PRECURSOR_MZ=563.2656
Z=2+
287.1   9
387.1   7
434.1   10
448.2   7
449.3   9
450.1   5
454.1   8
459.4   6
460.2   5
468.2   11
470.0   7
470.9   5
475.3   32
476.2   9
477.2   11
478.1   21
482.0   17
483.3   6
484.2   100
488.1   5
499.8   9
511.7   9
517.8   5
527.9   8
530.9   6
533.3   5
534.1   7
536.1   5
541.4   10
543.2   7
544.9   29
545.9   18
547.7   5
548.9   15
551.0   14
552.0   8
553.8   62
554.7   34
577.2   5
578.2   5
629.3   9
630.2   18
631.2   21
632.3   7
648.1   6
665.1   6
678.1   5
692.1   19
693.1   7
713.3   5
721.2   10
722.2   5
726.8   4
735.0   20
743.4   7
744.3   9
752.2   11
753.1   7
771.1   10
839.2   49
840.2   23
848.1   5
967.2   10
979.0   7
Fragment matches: 478.1 -> y4; 577.2 -> y5; 692.1 -> y6; 839.2 -> y7; 967.2 -> y8; 484.2 -> y8^2+; 287.1 -> b3; 434.1 -> b4; 548.9 -> b5; 648.1 -> b6; 848.1 -> b8; 475.3 -> y8-H2O^2+; 630.2 -> b6-H2O; 631.2 -> b6-NH3; 553.8 -> prec-H2O^2+; 632.3 -> b6-NH3 M+1; 693.1 -> y6 M+1; 840.2 -> y7 M+1
Candidate: SAQFDVEAMK, confident, 99%
PTMs: none; Formula: C48H76N12O17S; Theoretical neutral mass: 1124.5172 Da; Intensity explained: 50%; Precursor neutral mass: 1124.517 Da

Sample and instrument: Sample organism: Ceratopteris richardii. Experimental condition: run type: fraction series; material: frond extract; extract: native extract, size exclusion chromatography. The digest was prepared with trypsin. The mass spectrometer used for acquisition was Orbitrap Fusion. Fragment tolerance: 0.5 m/z.